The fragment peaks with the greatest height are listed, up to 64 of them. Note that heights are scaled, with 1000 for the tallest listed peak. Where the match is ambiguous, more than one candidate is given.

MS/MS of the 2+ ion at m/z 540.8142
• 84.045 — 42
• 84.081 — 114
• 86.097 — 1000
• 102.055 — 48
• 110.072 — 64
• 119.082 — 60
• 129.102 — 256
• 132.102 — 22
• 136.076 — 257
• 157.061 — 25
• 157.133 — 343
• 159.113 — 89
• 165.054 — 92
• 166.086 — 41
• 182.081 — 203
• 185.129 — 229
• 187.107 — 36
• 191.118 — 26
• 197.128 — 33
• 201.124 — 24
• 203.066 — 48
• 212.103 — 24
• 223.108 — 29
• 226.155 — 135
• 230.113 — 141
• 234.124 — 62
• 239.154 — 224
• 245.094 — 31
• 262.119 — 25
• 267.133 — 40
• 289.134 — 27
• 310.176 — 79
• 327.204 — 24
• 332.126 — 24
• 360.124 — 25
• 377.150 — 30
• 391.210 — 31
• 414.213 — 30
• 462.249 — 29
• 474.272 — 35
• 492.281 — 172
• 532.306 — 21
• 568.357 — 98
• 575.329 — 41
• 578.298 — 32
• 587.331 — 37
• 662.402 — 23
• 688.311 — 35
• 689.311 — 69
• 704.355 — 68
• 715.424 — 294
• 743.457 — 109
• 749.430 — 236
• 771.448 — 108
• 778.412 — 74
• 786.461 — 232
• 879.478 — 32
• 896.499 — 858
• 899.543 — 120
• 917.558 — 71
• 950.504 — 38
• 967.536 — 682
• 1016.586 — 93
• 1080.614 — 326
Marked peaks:
ion	m/z
y1 +Y	182.081
y2 +K	310.176
y5 +RPV	662.402
y6 +S	749.430
y7 +F	896.499
y8 +A	967.536
b2 +IA	185.129
b5 +FSR	575.329
b7 +PV	771.448
b8 +K	899.543
y7-17	879.478
y8-17	950.504
a2	157.133
a7	743.457
p	1080.614
int(PV)	197.128
int(FSR)	391.210
int(AFSR)	462.249
K-17 immonium	84.081
L/I immonium	86.097
Y immonium	136.076
Putative peptide: IAFSRPVKY, probability 99%
Calculated mass: 1079.6128 Da; Mass error: +1.0 ppm; Bonds covered: 7 of 8; Source protein: Mitogen-activated protein kinase kinase kinase 3 (MAP3K3, Q99759); Protein's organism: Homo sapiens; Observed mass: 1079.614 Da

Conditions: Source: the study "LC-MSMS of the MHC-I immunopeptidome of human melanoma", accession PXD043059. The biological source of the sample is Homo sapiens. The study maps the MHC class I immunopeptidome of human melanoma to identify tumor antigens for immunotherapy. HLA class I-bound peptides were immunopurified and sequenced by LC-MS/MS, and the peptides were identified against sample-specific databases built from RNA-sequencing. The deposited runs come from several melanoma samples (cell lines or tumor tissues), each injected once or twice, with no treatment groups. Recorded for this sample: extract: MHC class I immunoprecipitated peptides. Which protease was used? None; the peptides were measured undigested. Spectra from orbitrap.